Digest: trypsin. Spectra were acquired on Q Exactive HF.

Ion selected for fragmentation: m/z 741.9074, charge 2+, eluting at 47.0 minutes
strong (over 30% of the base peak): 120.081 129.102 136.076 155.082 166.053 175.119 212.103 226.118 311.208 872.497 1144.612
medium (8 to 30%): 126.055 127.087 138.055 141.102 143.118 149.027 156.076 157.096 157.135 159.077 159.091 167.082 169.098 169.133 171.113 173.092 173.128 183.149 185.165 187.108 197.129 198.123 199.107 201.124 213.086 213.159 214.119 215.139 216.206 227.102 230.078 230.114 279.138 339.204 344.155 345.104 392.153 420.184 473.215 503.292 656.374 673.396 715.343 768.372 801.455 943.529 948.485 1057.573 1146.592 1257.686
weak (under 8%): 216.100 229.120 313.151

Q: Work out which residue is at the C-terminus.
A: Arginine, written R.

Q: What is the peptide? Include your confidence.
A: GPAISNAAQGLGSALR
Confidence in the match: very high, 99%

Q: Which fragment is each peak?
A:
m/z 127.087: a2
m/z 155.082: b2
m/z 175.119: y1
m/z 198.123: a3
m/z 216.100: internal GSA
m/z 226.118: b3
m/z 311.208: a4
m/z 339.204: b4
m/z 344.155: internal SNAA
m/z 503.292: y5
m/z 656.374: y7-NH3
m/z 673.396: y7
m/z 801.455: y8
m/z 872.497: y9
m/z 943.529: y10
m/z 1057.573: y11
m/z 1144.612: y12
m/z 1257.686: y13

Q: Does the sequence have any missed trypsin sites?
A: Missed sites: 0.

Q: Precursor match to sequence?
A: m/z (calc) = 741.9048; error = +3.5 ppm.